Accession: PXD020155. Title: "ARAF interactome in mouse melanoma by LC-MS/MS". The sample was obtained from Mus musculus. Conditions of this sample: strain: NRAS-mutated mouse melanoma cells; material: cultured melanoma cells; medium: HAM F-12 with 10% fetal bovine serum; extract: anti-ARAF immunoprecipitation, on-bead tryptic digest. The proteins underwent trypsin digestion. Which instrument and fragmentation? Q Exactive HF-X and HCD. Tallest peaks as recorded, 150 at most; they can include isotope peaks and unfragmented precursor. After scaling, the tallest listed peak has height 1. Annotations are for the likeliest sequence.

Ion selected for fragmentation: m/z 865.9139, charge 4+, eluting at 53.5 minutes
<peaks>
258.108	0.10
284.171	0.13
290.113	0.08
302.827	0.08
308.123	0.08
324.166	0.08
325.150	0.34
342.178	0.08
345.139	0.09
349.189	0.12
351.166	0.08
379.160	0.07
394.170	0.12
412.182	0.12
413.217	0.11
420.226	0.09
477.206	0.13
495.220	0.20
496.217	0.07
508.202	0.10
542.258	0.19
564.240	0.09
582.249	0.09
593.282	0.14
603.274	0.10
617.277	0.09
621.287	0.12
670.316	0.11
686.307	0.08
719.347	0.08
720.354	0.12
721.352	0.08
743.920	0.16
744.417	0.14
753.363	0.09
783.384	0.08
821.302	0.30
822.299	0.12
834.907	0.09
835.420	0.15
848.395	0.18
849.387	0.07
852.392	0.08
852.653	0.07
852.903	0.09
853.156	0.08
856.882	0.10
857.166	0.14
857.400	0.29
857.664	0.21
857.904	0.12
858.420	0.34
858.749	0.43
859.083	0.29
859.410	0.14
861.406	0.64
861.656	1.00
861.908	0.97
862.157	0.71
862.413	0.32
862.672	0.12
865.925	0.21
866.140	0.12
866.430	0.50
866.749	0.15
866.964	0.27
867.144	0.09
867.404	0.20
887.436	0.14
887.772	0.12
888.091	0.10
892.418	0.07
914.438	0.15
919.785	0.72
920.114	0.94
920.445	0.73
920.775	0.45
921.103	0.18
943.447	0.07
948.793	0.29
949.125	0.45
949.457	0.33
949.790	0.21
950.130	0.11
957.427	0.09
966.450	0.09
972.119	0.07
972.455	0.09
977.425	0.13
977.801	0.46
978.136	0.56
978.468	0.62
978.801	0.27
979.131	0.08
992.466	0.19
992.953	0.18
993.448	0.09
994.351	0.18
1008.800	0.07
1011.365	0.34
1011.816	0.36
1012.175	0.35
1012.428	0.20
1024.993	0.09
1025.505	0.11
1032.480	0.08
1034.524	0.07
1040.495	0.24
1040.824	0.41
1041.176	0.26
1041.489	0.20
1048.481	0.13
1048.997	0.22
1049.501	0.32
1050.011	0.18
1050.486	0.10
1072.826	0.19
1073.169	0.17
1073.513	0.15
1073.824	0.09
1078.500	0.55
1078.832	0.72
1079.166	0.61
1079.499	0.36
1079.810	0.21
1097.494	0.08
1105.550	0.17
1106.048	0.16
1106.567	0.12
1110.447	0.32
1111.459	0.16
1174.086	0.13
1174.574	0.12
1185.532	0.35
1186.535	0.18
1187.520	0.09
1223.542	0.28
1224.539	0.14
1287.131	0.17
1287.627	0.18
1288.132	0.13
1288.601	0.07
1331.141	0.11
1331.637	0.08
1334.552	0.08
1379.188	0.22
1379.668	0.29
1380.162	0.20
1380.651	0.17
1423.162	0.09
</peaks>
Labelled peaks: 349.19 y3 +MAK, 420.23 y4 +A, 719.35 y7 +NNA, 848.40 y8 +E, 977.43 y9 +E, 1048.48 y10 +A, 1185.53 y11 +H, 834.91 y15++, 892.42 y16++ +D, 992.47 y18++ +AE, 1049.00 y19++ +L, 1105.55 y20++ +L, 1174.09 y21++ +H, 1287.13 y23++ +PE, 858.42 y23+++, 887.44 y24+++ +S, 1379.19 y25++ +P, 919.79 y25+++, 948.79 y26+++ +S, 977.80 y27+++ +S, 1040.50 y29+++ +ST, 1078.50 y30+++ +N, 342.18 b3 +QVN, 617.28 b6 +STS, 324.17 b3-H2O, 325.15 b3-NH3, 412.18 b4-NH3, 686.31 b7-H2O, 1097.49 b11-NH3, 861.41 parent-H2O++++, 861.66 parent-NH3++++, 858.75 y23+++ M+1, 859.08 y23+++ M+2, 859.41 y23+++ M+3, 861.91 parent-NH3++++ M+1, 862.16 parent-NH3++++ M+2, 862.41 parent-NH3++++ M+3, 887.77 y24+++ M+1, 920.11 y25+++ M+1, 920.45 y25+++ M+2, 920.78 y25+++ M+3, 949.13 y26+++ M+1, 949.46 y26+++ M+2, 949.79 y26+++ M+3, 978.14 y27+++ M+1, 978.47 y27+++ M+2, 978.80 y27+++ M+3, 1040.82 y29+++ M+1, 1049.50 y19++ M+1, 1050.01 y19++ M+2, 1078.83 y30+++ M+1, 1079.17 y30+++ M+2, 1079.50 y30+++ M+3, 1106.05 y20++ M+1, 1186.54 y11 M+1, 1287.63 y23++ M+1, 1288.13 y23++ M+2
First choice: QVNSTSSPSPEHLLAEDRVLDHAEENNAAMAK
Match probability: 99%
Modified residues: none | Chemical formula: C143H230N44O54S | Precursor mass error: -1.7 ppm | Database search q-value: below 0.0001 | Source protein: Uracil phosphoribosyltransferase homolog (Uprt, B1AVZ0) | Protein's organism: Mus musculus | Measured neutral mass: 3459.626 Da | Order not fixed by the main ion series: Q1-V2, S4-T5, P10-E11, A15-E16, R18-D21, N26-A28, M30-K32